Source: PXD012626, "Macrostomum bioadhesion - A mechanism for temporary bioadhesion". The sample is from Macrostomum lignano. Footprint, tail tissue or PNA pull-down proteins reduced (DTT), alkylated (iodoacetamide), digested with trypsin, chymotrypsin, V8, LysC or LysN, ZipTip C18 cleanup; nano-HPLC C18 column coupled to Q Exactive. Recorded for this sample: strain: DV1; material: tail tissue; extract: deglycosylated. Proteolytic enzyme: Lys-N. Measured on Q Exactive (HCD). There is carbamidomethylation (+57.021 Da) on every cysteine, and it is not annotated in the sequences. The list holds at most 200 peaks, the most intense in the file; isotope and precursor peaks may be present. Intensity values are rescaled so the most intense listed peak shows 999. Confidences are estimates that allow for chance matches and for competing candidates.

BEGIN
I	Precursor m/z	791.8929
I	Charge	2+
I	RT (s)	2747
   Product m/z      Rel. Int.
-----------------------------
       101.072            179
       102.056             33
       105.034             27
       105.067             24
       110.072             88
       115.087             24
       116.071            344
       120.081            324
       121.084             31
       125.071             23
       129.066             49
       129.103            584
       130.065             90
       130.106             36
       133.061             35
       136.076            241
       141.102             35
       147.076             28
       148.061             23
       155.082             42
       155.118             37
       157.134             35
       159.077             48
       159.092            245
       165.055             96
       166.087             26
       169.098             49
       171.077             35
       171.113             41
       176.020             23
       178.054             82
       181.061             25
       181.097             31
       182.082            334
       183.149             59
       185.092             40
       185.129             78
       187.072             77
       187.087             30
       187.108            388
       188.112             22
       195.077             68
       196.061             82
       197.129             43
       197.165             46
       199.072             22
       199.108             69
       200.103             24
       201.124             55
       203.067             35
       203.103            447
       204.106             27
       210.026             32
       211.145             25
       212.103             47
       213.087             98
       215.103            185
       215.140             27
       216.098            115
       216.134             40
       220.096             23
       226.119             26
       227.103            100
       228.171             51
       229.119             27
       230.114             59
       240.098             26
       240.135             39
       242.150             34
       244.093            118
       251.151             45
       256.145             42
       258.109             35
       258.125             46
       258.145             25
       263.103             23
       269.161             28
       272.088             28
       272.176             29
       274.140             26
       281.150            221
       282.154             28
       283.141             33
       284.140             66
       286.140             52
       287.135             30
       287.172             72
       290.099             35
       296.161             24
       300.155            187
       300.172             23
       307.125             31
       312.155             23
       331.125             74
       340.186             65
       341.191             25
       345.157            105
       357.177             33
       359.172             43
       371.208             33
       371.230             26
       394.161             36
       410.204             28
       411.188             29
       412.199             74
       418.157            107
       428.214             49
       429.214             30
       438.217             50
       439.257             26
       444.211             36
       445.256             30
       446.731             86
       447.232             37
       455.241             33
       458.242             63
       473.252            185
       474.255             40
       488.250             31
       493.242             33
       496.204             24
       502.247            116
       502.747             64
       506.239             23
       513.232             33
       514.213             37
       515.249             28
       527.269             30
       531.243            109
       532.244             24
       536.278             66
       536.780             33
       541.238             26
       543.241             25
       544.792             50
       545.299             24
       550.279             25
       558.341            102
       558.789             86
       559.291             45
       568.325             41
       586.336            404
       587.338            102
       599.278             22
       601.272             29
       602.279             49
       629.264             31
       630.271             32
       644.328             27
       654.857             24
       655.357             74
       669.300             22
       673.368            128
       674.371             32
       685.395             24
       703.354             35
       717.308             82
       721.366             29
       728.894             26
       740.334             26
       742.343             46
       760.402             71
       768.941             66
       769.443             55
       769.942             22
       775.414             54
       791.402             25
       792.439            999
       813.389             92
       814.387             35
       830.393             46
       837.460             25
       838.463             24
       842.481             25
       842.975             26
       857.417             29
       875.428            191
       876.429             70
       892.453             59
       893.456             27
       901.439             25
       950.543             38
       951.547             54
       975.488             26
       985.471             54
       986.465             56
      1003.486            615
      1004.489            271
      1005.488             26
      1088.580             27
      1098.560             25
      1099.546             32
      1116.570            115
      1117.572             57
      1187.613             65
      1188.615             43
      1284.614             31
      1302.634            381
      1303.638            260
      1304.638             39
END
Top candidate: KSAWLSSDQLADVY
Confidence: almost certain
Formula: C71H107N17O24
Calculated mass: 1581.7675 Da
Cleavages seen: 12 of 13
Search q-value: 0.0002
Fragment ions: 101.072: Q immonium, 136.076: Y immonium, 159.092: W immonium, 182.082: y1, 199.108: b2-17, 216.134: b2, 269.161: b3-18, 272.088: int(SSD-18), 281.150: y2, 282.154: y2 iso1, 286.140: int(ADV), 287.172: b3, 290.099: int(SSD), 300.155: int(LAD), 331.125: int(SDQ), 345.157: int(SAW), 357.177: int(DQL), 371.208: int(AWL), 418.157: int(SSDQ), 428.214: int(DQLA), 429.214: int(DQLA) iso1, 438.217: b8^2+, 444.211: int(SDQL), 445.256: a4, 455.241: b4-18, 458.242: int(SAWL), 473.252: b4, 474.255: b4 iso1, 493.242: b9-18^2+, 502.247: b9^2+, 502.747: b9^2+ iso1, 550.279: b10-17^2+, 558.341: a5, 558.789: b10^2+, 559.291: b10^2+ iso1, 568.325: b5-18, 586.336: b5, 587.338: b5 iso1, 655.357: b6-18, 673.368: b6, 674.371: b6 iso1, 760.402: b7, 857.417: b8-18, 875.428: b8, 876.429: b8 iso1, 975.488: a9, 985.471: b9-18, 986.465: b9-17, 1003.486: b9, 1004.489: b9 iso1, 1005.488: b9 iso2, 1088.580: a10, 1098.560: b10-18, 1099.546: b10-17, 1116.570: b10, 1117.572: b10 iso1, 1187.613: b11, 1188.615: b11 iso1, 1284.614: b12-18, 1302.634: b12, 1303.638: b12 iso1, 1304.638: b12 iso2